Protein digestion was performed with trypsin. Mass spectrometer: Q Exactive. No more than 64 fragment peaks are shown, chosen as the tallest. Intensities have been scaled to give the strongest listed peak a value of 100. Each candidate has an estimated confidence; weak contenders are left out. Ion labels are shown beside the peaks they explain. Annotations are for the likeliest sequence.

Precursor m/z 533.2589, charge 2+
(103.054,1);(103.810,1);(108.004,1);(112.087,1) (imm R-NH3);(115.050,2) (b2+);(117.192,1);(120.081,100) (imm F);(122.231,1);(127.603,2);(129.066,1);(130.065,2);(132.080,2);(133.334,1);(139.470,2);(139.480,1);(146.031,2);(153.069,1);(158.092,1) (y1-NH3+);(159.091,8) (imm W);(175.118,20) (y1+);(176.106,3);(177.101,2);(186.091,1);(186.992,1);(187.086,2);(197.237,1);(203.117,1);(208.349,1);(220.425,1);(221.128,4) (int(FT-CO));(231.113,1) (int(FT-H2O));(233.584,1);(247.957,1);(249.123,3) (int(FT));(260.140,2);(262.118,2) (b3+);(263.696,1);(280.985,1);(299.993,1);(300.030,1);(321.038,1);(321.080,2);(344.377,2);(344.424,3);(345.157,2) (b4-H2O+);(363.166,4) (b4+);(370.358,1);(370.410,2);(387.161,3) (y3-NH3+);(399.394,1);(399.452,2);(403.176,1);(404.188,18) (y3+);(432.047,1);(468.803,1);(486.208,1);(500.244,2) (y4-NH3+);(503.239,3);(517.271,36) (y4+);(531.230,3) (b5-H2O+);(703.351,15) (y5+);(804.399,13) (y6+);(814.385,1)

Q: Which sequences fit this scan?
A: GGFTWLNDR
Chance of being right: 99%

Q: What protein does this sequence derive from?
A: DNA polymerase (2, P03680, Bacillus phage), residues 228 to 236.

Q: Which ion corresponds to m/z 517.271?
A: The ion y4+ accounts for m/z 517.271: the last 4 residues (LNDR), charge 1+.